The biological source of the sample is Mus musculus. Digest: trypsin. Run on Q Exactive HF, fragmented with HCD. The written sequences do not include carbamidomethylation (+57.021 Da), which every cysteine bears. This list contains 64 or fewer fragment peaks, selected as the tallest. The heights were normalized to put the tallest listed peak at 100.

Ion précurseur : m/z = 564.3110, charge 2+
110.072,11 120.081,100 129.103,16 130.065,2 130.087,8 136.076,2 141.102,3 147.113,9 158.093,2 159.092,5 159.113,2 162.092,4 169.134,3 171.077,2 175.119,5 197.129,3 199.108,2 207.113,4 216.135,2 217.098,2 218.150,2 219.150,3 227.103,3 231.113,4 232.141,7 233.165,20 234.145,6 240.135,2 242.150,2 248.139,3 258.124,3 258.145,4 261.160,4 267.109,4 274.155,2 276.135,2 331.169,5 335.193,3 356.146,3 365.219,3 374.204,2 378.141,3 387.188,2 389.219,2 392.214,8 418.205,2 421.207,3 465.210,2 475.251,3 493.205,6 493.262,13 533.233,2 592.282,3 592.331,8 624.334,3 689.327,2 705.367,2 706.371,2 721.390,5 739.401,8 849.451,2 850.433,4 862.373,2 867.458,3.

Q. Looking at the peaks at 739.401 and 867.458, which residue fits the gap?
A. They sit 128.057 apart, and that matches glutamine (Q) (residue mass 128.059).

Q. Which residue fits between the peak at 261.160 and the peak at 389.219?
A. The separation is 128.059, consistent with glutamine (Q) at residue mass 128.059.

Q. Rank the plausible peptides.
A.
1. FLQFVTGTSK (99%)

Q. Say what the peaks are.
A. 120.081 -> F immonium | 129.103 -> y1-H2O | 130.087 -> y1-NH3 | 147.113 -> y1 | 216.135 -> y2-H2O | 233.165 -> a2 | 234.145 -> y2 | 240.135 -> int. VTG-H2O | 242.150 -> int. LQ | 248.139 -> int. QF-CO | 258.145 -> int. VTG | 261.160 -> b2 | 276.135 -> int. QF | 335.193 -> y3 | 374.204 -> y4-H2O | 389.219 -> b3 | 392.214 -> y4 | 475.251 -> y5-H2O | 493.262 -> y5 | 592.331 -> y6 | 721.390 -> y7-H2O | 739.401 -> y7 | 849.451 -> y8-H2O | 850.433 -> y8-NH3 | 867.458 -> y8

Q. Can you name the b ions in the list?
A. b2 and b3.

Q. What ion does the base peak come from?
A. Peak at m/z 120.081, assigned F immonium: the immonium ion of phenylalanine.

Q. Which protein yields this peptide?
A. E3 ubiquitin-protein ligase HUWE1 (Huwe1, Q7TMY8), residues 4299 to 4308.

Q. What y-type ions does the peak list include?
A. y1, y2, y3, y4, y5, y6, y7 and y8.